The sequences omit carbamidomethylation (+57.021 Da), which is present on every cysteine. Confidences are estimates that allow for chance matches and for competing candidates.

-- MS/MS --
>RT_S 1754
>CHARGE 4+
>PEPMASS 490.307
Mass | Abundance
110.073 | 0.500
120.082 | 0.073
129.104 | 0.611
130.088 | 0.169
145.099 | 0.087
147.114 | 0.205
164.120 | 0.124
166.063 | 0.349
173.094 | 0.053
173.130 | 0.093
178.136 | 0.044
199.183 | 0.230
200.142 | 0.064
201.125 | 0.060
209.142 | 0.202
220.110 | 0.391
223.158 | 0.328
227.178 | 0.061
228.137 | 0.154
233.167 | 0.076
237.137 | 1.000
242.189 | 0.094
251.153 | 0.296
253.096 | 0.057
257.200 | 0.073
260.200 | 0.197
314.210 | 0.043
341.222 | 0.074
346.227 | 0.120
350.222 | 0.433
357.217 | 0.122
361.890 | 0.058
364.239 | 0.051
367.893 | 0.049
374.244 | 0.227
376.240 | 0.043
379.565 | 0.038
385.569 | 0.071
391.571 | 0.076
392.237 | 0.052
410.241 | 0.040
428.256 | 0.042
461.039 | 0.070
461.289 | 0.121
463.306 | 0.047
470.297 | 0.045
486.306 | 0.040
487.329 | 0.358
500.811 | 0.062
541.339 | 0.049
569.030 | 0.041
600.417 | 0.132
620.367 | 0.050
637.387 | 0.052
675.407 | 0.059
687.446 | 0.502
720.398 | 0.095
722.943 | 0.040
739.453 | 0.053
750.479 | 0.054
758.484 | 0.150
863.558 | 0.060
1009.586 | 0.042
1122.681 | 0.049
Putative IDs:
* VHIIKKKDHTASLLNLK 0.99
Modifications: none
Calculated mass: 1957.1837 Da
Measured neutral mass: 1957.199 Da
Identified fragments: 110.073 -> immonium H, 129.104 -> y1-H2O, 130.088 -> y1-NH3, 145.099 -> internal TA-CO, 147.114 -> y1, 173.094 -> internal TA, 173.130 -> internal SL-CO, 199.183 -> internal II-CO, 200.142 -> internal LN-CO, 201.125 -> internal SL, 209.142 -> a2, 223.158 -> internal HI-CO, 227.178 -> internal II, 228.137 -> internal LN, 237.137 -> b2, 242.189 -> y2-H2O, 251.153 -> internal HI, 253.096 -> internal DH, 257.200 -> internal KK, 260.200 -> y2, 314.210 -> internal SLL, 341.222 -> internal LLN, 350.222 -> b3, 357.217 -> y3-NH3, 364.239 -> internal HII, 374.244 -> y3, 428.256 -> internal SLLN, 463.306 -> b4, 487.329 -> y4, 541.339 -> b9-H2O++, 600.417 -> y5, 620.367 -> y11++, 675.407 -> y12-H2O++, 687.446 -> y6, 739.453 -> y13-H2O++, 758.484 -> y7

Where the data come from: Material from Homo sapiens was analysed. Protease: trypsin. Fragmented by HCD.